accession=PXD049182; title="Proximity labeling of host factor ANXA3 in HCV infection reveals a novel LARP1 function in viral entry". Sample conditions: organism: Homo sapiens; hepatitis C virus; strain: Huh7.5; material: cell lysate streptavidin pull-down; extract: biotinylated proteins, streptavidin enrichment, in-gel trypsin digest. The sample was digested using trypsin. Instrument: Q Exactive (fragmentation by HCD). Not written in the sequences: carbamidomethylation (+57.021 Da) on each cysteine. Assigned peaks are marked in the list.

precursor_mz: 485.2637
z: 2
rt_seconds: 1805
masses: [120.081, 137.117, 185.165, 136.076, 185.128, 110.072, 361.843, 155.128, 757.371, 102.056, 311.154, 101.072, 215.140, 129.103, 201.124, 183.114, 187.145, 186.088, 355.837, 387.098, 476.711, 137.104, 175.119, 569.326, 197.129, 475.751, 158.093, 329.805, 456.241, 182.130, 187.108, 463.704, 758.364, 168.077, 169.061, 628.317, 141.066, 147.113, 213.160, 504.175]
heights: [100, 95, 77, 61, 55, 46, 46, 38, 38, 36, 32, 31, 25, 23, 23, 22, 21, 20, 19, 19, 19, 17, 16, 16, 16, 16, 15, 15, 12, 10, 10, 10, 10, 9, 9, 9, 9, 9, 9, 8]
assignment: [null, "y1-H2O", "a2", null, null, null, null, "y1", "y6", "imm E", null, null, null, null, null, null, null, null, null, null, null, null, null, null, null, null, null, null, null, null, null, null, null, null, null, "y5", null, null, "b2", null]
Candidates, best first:
1. VIECDVVK(+8.01) (0.55)
Precursor neutral mass: 968.513 Da